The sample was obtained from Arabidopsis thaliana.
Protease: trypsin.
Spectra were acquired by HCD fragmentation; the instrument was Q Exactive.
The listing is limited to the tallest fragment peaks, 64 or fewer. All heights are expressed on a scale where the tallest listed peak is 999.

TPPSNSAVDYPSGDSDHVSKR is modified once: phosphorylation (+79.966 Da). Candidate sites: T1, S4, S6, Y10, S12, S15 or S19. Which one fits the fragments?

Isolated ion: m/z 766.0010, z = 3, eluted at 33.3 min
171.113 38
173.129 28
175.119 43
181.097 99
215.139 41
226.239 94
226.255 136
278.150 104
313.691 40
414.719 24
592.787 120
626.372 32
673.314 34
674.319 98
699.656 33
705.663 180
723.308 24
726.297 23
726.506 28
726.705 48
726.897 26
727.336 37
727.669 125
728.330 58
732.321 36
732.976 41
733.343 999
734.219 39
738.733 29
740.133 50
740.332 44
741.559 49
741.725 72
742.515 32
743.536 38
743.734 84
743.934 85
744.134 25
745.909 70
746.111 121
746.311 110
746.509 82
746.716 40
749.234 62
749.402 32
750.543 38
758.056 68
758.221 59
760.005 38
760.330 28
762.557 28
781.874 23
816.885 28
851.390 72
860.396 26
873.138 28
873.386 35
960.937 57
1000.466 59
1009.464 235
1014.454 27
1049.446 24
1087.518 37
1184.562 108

Answer: T1 (T[Phospho]PPSNSAVDYPSGDSDHVSKR). The modification must be on T1, not on S4, to fit y18(2+) at 960.937 and y19(2+) at 1009.464. y16(2+) at 860.396, y18(2+) at 960.937 and y19(2+) at 1009.464 can be explained by T1 but not by S6. A fit to y12(2+) at 674.319, y18(2+) at 960.937 and y19(2+) at 1009.464 is obtained with T1 and not with Y10.

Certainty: near certain, 99%
Peak annotations:
175.119 y1
626.372 y5
313.691 y5(2+)
414.719 y7(2+)
1087.518 y10
1184.562 y11
592.787 y11(2+)
674.319 y12(2+)
816.885 y15(2+)
860.396 y16(2+)
960.937 y18(2+)
1009.464 y19(2+)
673.314 y19(3+)
705.663 y20(3+)
181.097 b2-H3PO4
278.150 b3-H3PO4
851.390 b9-H3PO4
1014.454 b10-H3PO4
733.343 precursor-H3PO4(3+)
760.005 precursor-H2O(3+)
760.330 precursor-NH3(3+)
171.113 int. AV